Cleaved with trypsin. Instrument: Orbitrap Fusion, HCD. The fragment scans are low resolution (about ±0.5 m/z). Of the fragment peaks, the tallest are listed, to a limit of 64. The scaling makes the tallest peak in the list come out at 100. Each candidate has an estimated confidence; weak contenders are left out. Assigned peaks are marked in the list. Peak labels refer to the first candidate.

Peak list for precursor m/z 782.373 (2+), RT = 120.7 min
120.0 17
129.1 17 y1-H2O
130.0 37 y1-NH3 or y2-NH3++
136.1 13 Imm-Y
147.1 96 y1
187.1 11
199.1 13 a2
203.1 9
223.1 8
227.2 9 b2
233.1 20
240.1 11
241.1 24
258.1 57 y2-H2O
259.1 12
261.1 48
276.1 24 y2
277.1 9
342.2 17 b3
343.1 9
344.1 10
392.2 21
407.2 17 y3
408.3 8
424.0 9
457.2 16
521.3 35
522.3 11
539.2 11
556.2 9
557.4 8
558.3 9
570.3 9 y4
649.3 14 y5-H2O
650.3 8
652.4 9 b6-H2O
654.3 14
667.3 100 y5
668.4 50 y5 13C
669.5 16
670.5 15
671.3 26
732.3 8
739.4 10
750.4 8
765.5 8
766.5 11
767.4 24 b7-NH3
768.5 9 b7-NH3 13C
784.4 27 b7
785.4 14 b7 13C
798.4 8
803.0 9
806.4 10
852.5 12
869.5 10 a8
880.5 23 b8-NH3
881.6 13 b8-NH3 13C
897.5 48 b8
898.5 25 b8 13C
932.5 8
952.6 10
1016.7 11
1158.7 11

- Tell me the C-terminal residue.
  Q, that is, glutamine.

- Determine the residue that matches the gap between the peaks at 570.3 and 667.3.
  The gap amounts to 97.0; the matching residue is proline (P) at residue mass 97.1.

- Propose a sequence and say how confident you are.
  {"ILDVNDNIPYMEQ": 0.99}

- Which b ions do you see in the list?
  b2, b3, b7 and b8.